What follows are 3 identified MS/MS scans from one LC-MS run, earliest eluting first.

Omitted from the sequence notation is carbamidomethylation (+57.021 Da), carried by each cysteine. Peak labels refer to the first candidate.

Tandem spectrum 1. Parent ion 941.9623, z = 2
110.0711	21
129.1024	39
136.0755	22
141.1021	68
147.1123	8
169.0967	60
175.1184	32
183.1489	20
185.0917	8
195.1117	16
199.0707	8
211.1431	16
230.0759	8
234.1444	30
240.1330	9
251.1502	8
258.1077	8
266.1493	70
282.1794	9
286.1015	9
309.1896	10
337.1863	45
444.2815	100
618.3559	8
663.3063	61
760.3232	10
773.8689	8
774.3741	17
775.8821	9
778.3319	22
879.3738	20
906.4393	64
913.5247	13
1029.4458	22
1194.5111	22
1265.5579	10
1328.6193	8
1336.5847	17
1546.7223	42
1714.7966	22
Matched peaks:
  141.10 a2
  169.10 b2
  175.12 y1
  183.15 internal-PL-CO
  195.11 internal-PP
  211.14 internal-PL
  266.15 b3
  282.18 internal-APL
  309.19 a4
  337.19 b4
  618.36 b7
  663.31 y6
  760.32 y7-H2O
  773.87 y15++
  778.33 y7
  879.37 y8
  906.44 y18++
  1194.51 y11
  1265.56 y12
  1336.58 y13
  1546.72 y15
  1714.80 y17
Putative peptide: APPAPLAASEVTN[+0.9840]SNSAER
Estimated confidence: 0.98
Elemental formula: C78H127N23O31

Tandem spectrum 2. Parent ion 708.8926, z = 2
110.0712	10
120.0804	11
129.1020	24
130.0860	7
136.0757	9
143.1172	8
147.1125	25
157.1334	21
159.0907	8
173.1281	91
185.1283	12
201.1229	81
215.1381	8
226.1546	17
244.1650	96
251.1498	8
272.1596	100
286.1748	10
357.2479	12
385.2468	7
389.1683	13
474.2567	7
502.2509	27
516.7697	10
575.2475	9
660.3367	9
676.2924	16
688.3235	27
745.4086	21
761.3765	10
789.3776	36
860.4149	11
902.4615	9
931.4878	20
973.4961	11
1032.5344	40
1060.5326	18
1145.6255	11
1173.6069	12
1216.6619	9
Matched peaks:
  110.07 imm H
  129.10 y1-H2O
  130.09 y1-NH3
  147.11 y1
  157.13 internal-IA-CO
  159.09 imm W
  173.13 a2
  185.13 internal-IA
  201.12 b2
  215.14 internal-IT
  226.15 y2-H2O
  244.17 y2
  251.15 internal-HI
  272.16 b3
  286.17 internal-AIT
  357.25 y3
  385.25 b4
  389.17 internal-GGHH
  516.77 y9++
  745.41 y7
  931.49 y8
  1032.53 y9
  1060.53 b10
  1145.63 y10
  1173.61 b11
  1216.66 y11
Putative peptide: SIAITWGGHHIPK
Estimated confidence: 0.99
Elemental formula: C66H101N19O16

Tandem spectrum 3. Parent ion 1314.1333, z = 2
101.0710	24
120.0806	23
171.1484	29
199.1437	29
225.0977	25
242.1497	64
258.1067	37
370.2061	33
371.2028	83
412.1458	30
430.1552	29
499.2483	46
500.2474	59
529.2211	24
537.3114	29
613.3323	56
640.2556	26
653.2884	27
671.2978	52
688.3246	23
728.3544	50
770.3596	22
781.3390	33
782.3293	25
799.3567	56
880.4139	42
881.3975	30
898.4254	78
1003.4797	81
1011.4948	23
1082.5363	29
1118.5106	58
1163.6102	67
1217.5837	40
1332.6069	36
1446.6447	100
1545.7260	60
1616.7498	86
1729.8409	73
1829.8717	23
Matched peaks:
  101.07 a2
  120.08 imm F
  225.10 internal-HS
  242.15 b3
  258.11 internal-QE
  370.21 b4
  371.20 y3
  430.16 internal-QEGD
  499.25 b5
  500.25 y4
  613.33 y5
  653.29 b7-H2O
  671.30 b7
  728.35 y6
  781.34 b8-H2O
  782.33 b8-NH3
  799.36 b8
  880.41 b9-H2O
  881.40 b9-NH3
  898.43 b9
  1003.48 y8
  1011.49 b10
  1082.54 b11
  1118.51 y9
  1163.61 b12-H2O
  1217.58 y10
  1332.61 y11
  1446.64 y12
  1545.73 y13
  1616.75 y14
  1729.84 y15
Putative peptide: AGLQEGDQVLAVNDVDFQDIEHSK
Estimated confidence: 0.99
Elemental formula: C112H175N31O42

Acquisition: The biological source of the sample is Homo sapiens. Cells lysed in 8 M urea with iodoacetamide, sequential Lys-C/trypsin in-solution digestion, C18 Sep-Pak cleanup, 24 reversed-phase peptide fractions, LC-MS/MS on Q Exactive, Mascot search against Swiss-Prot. Conditions of this sample: run type: fraction series; strain: MHCC97H; material: cells; health: hepatocellular carcinoma; method: Q Exactive, data-dependent LC-MS/MS. Fragmentation: HCD.